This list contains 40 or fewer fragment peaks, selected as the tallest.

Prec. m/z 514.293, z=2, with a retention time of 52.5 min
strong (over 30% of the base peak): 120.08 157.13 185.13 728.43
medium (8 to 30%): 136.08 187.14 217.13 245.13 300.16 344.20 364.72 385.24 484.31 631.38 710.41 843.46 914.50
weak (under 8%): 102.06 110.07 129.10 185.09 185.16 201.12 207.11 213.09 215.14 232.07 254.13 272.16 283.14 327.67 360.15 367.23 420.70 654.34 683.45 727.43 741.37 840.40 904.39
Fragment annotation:
y(2) +SR(+10) 272.16
y(3) +L 385.24
y(4) +V 484.31
y(5) +F 631.38
y(6) +P 728.43
y(6)^2 364.72
y(8) +AD 914.50
b(2) +IA 185.13
b(3) +D 300.16
b(8) 843.46
a(2) 157.13
internal DP-CO 185.09
internal LS 201.12
internal DP 213.09
internal PF-CO 217.13
internal PF 245.13
internal PFV 344.20
internal DPF 360.15
imm F 120.08
Putative IDs: {"IADPFVLSR(+10)": "99%"}
Monoisotopic mass: 1026.5737 Da
Intensity explained: 76%
Bonds covered: 8 of 8
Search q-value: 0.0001
Residues the ladder does not order: none

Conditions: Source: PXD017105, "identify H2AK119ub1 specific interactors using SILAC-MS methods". In terms of species, the sample is from Homo sapiens. Protease for the digest: trypsin. Mass spectrometer: Q Exactive. Fragmentation method: HCD.